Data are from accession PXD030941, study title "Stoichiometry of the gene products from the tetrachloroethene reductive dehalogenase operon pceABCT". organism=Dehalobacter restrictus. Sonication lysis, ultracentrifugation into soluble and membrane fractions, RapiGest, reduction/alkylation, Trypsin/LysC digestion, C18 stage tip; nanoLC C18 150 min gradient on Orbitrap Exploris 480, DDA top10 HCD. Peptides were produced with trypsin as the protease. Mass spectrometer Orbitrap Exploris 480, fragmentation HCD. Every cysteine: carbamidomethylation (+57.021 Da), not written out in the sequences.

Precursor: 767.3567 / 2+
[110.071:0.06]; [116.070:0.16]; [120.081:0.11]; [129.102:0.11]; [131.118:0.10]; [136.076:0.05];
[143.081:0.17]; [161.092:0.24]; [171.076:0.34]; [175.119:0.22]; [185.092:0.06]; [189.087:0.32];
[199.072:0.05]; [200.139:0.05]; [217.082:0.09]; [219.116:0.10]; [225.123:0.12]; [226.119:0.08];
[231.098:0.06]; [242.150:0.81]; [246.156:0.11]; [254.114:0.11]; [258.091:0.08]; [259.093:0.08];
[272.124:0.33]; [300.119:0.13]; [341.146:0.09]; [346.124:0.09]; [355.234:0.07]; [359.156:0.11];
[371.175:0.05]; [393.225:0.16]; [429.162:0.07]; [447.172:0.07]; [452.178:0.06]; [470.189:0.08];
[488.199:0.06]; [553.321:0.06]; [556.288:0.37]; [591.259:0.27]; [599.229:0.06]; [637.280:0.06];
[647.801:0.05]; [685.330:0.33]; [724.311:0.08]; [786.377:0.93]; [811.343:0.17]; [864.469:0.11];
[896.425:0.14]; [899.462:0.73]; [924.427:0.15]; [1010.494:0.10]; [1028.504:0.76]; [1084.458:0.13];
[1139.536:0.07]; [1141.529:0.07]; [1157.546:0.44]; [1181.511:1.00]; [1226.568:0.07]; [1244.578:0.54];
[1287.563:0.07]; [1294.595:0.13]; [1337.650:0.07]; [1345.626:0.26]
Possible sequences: {"STTSEELTEYFAR": 0.99}
Calculated monoisotopic mass: 1532.6995 Da
Backbone bonds with an ion: 11 of 12
Species: Dehalobacter restrictus
Order not fixed by the main ion series: S1-T2
Peak annotations: 120.081: immonium F; 136.076: immonium Y; 161.092: a2; 171.076: b2-H2O; 175.119: y1; 189.087: b2; 199.072: internal-SE-H2O; 217.082: internal-SE; 231.098: internal-TE; 246.156: y2; 259.093: internal-EE; 272.124: b3-H2O; 346.124: internal-SEE; 359.156: b4-H2O; 393.225: y3; 447.172: internal-TSEE; 488.199: b5-H2O; 556.288: y4; 685.330: y5; 786.377: y6; 899.462: y7; 1010.494: y8-H2O; 1028.504: y8; 1139.536: y9-H2O; 1157.546: y9; 1226.568: y10-H2O; 1244.578: y10; 1345.626: y11